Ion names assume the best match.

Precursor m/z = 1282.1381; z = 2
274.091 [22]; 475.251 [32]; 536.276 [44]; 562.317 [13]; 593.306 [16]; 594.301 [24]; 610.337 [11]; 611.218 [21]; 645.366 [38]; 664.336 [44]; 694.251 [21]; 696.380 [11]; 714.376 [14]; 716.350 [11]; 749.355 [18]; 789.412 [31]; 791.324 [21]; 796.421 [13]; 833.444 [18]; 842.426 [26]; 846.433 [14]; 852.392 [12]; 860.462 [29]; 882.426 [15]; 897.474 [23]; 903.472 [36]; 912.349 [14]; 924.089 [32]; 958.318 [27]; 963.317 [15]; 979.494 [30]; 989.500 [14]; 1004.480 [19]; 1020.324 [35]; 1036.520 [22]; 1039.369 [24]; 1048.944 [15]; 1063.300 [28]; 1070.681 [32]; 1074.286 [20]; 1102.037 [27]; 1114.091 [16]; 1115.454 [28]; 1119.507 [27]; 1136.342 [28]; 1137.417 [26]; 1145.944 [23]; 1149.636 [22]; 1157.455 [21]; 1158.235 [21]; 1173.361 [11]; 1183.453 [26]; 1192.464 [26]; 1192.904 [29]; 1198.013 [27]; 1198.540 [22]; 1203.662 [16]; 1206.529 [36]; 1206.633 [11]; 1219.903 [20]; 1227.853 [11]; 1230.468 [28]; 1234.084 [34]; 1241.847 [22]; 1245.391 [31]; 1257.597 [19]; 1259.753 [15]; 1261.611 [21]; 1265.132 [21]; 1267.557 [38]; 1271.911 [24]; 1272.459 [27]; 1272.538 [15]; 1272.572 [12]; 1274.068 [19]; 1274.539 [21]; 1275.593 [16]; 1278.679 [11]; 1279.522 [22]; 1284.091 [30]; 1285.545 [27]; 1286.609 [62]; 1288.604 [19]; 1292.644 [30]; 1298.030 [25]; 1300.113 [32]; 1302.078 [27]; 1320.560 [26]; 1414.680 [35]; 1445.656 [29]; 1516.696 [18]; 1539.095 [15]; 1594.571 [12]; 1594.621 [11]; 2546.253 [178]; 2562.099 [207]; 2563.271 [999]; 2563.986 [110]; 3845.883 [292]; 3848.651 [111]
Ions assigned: y4 536.276, b5 562.317, y5 593.306, b6-H2O 645.366, y6 664.336, b8-H2O 860.462, b9 979.494, y10 1004.480, b10 1036.520, b11 1149.636, b12 1206.633, y13 1286.609, y15 1414.680, precursor 2563.271
ID: TFLLSTSQTGLGAPANGPADAGPYTR
How sure: 90%
Not ruled out: n/a
Modifications: none
Precursor error: -3.8 ppm
Explained intensity: 34%
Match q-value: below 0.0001
Order taken from the database: T1-S5, T6-T9, P14-N16, G17-D20, P23-R26

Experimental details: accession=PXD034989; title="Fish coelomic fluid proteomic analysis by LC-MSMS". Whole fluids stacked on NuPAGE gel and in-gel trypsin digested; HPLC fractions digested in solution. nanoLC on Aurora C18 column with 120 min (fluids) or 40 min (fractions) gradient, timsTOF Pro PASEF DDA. Protein digestion was performed with trypsin. Instrument = timsTOF Pro.